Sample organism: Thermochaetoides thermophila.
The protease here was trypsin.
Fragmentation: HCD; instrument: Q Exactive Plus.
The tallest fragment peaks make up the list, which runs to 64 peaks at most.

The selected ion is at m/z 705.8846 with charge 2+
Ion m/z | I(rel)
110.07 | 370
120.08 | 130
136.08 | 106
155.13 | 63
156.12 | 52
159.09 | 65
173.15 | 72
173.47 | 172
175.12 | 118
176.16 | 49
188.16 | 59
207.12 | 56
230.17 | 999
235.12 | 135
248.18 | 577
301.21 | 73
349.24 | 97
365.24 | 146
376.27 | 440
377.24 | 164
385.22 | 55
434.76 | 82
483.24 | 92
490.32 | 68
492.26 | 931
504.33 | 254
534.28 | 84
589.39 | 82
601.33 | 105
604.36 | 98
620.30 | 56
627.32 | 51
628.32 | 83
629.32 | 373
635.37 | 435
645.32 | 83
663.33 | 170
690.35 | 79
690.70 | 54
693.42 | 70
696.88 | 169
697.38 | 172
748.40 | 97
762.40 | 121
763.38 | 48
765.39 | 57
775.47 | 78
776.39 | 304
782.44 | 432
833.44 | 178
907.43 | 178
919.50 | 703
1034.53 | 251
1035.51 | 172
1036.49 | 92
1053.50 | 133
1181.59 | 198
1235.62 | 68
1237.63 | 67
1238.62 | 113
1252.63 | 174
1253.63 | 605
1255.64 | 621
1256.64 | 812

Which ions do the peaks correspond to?
imm(H) = 110.07 | imm(F) = 120.08 | tag ion = 230.17 | a1 = 349.24 | y1 = 376.27 | b1 = 377.24 | b2 = 492.26 | y2 = 504.33 | a3 = 601.33 | b3 = 629.32 | y3 = 635.37 | precursor-H2O²⁺ = 696.88 | precursor-NH3²⁺ = 697.38 | a4 = 748.40 | b4 = 776.39 | y4 = 782.44 | b5 = 907.43 | y5 = 919.50 | y6 = 1034.53

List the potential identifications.
[TMT6plex]-FDHFMQK[TMT6plex]
Probability: 0.99